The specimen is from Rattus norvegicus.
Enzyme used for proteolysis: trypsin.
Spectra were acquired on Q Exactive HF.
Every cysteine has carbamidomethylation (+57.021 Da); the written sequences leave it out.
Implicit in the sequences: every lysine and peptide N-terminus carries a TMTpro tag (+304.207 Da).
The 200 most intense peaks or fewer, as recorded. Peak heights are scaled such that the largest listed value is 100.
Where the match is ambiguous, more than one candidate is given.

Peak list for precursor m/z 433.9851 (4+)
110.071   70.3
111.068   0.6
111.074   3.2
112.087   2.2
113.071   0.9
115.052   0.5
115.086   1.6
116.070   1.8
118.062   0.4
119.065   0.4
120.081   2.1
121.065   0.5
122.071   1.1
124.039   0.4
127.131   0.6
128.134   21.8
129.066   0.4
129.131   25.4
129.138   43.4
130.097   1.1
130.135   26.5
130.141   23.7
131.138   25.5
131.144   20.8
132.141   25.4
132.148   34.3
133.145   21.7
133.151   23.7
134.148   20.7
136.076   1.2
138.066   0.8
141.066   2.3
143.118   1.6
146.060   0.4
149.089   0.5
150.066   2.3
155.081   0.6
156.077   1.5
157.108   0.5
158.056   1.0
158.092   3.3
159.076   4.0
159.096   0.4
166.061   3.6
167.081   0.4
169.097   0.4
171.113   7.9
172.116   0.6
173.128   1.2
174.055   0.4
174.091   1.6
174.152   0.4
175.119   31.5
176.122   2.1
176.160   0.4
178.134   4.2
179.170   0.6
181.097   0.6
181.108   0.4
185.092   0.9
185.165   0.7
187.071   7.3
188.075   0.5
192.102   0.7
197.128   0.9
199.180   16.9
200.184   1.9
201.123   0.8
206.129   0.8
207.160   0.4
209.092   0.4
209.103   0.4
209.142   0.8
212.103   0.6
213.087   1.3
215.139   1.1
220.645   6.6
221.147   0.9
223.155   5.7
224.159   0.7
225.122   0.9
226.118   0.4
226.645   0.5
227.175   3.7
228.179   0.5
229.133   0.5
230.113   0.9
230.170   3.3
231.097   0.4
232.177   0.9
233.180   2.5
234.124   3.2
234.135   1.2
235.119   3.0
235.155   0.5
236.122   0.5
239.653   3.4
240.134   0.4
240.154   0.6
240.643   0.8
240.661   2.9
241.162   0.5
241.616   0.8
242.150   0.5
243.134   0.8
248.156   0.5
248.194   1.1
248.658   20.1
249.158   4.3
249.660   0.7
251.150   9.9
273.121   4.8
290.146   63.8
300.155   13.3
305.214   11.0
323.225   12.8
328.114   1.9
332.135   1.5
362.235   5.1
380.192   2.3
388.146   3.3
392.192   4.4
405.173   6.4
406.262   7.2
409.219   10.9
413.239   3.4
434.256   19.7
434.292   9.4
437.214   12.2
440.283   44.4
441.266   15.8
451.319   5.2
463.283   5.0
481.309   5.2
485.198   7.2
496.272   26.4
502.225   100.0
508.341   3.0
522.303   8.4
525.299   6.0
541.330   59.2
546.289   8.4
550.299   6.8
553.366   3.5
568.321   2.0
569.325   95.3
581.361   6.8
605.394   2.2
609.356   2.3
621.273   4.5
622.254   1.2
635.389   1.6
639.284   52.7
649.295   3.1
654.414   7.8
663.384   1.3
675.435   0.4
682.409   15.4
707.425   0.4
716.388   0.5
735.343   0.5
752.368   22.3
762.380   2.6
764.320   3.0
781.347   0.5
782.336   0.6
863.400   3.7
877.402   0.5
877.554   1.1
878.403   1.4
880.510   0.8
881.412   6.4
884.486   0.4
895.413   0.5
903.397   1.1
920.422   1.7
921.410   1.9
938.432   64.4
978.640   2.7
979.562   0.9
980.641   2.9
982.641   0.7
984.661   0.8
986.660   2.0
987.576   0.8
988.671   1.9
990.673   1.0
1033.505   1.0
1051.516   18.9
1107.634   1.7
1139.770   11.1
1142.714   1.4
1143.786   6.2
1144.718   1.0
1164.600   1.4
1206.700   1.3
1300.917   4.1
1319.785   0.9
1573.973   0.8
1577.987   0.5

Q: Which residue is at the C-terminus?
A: Arginine, symbol R.

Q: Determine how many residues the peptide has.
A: 12 residues in total.

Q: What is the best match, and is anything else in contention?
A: {"TYIIGELHPDDR": "very high, 99%"}

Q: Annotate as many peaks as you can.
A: 175.119 y1 +R, 290.146 y2 +D, 405.173 y3 +D, 502.225 y4 +P, 639.284 y5 +H, 752.368 y6 +L, 881.412 y7 +E, 938.432 y8 +G, 1051.516 y9 +I, 1164.600 y10 +I, 406.262 b1 +T, 569.325 b2 +Y, 682.409 b3 +I, 157.108 y1-18, 158.092 y1-17, 273.121 y2-17, 388.146 y3-17, 485.198 y4-17, 621.273 y5-18, 622.254 y5-17, 735.343 y6-17, 863.400 y7-18, 920.422 y8-18, 921.410 y8-17, 1033.505 y9-18, 541.330 a2, 654.414 a3, 143.118 internal IG-28, 159.076 internal GE-28, 171.113 internal IG, 185.092 internal PD-28, 187.071 internal GE, 199.180 internal II-28, 213.087 internal PD, 215.139 internal EL-28, 223.155 internal LH-28, 225.122 internal EL-18, 227.175 internal II, 235.119 internal HP, 243.134 internal EL, 251.150 internal LH, 300.155 internal IGE, 328.114 internal PDD, 380.192 internal ELH, 413.239 internal IIGE, 437.214 internal GELH, 110.071 imm(H), 112.087 imm(R-17), 136.076 imm(Y), 305.214 cleaved tag, 127.131 reporter ion, 128.134 reporter ion, 129.131 reporter ion, 129.138 reporter ion, 130.135 reporter ion, 130.141 reporter ion, 131.138 reporter ion, 131.144 reporter ion, 132.141 reporter ion, 132.148 reporter ion, 133.145 reporter ion, 133.151 reporter ion, 134.148 reporter ion, 111.074 imm(H) 13C, 159.096 y1-17 13C, 172.116 internal IG 13C, 176.122 y1 13C, 188.075 internal GE 13C, 200.184 internal II-28 13C, 224.159 internal LH-28 13C, 228.179 internal II 13C, 236.122 internal HP 13C

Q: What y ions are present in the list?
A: y1, y2, y3, y4, y5, y6, y7, y8, y9 and y10.

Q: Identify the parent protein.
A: Cytochrome b5 (Cyb5a, P00173), residues 78 to 89 (other genes whose proteins hold it: 1).

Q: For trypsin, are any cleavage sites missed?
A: None were missed.